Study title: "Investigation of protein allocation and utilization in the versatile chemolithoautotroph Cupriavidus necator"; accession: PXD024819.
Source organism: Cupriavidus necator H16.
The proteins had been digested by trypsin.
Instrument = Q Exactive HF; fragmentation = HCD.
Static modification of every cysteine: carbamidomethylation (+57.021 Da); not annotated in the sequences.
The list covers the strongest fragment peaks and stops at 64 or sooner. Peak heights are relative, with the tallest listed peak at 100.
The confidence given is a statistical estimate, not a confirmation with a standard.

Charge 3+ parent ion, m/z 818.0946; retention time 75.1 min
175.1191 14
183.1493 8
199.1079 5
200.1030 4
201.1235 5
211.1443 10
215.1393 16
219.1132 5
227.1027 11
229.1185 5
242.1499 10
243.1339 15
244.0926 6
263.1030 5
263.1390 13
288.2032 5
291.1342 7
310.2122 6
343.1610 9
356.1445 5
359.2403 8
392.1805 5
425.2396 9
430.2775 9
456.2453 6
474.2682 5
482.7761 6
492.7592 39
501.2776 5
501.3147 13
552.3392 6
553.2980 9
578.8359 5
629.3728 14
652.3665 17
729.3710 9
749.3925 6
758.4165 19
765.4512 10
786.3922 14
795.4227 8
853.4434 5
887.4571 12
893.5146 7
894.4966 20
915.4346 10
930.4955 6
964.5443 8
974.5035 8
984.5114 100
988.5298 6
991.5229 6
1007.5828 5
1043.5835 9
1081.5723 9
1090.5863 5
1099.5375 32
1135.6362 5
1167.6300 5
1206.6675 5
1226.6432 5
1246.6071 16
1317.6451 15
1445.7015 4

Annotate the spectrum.
  175.1191 y1 +R
  288.2032 y2 +L
  359.2403 y3 +A
  430.2775 y4 +A
  501.3147 y5 +A
  629.3728 y6 +Q
  758.4165 y7 +E
  887.4571 y8 +E
  984.5114 y9 +P
  492.7592 y9²⁺
  1099.5375 y10 +D
  1246.6071 y11 +F
  1317.6451 y12 +A
  1445.7015 y13 +Q
  243.1339 b2 +LE
  552.3392 b5 +PLV
  795.4227 b7 +DQ
  894.4966 b8 +V
  1007.5828 b9 +L
  1135.6362 b10 +Q
  1206.6675 b11 +A
  215.1393 a2
  1226.6432 prec²⁺
  183.1493 int PL-CO
  199.1079 int EP-CO
  200.1030 int QA
  211.1443 int PL
  219.1132 int AF
  227.1027 int EP
  242.1499 int LQ
  244.0926 int DQ
  263.1030 int FD
  310.2122 int PLV
  343.1610 int VDQ
  356.1445 int PEE
  425.2396 int PLVD
  456.2453 int LVDQ
  553.2980 int PLVDQ
  652.3665 int PLVDQV

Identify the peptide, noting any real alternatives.
LEPLVDQVLQAFDPEEQAAALR, 0.99